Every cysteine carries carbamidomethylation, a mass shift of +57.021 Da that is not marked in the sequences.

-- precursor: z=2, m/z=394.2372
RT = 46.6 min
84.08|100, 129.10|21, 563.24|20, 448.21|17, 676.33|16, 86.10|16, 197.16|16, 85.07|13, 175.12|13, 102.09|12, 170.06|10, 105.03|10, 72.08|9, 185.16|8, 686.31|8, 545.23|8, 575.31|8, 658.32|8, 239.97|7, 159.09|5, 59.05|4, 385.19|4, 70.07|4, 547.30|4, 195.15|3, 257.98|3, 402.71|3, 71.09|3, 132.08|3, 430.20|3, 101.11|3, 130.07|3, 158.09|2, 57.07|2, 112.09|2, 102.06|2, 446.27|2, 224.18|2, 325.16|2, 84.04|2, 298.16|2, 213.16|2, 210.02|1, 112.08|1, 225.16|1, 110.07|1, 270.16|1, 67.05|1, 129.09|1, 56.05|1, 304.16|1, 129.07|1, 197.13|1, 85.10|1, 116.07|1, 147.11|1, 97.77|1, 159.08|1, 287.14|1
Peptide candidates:
  VIEISAR: 0.80
Neutral mass: 786.460 Da
What each peak is: 72.08 [immonium V]; 84.04 [immonium E-H2O]; 86.10 [immonium L/I]; 102.06 [immonium E]; 112.09 [immonium R-NH3]; 158.09 [y1-NH3]; 175.12 [y1]; 185.16 [a2]; 195.15 [b2-H2O]; 213.16 [b2]; 446.27 [y4]; 575.31 [y5]

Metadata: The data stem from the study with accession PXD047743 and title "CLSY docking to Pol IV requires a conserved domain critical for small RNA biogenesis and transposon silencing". The sample was sourced from Arabidopsis thaliana. Experimental condition: material: flowers, immunoprecipitated. For digestion, trypsin was used. The instrument used was Q Exactive.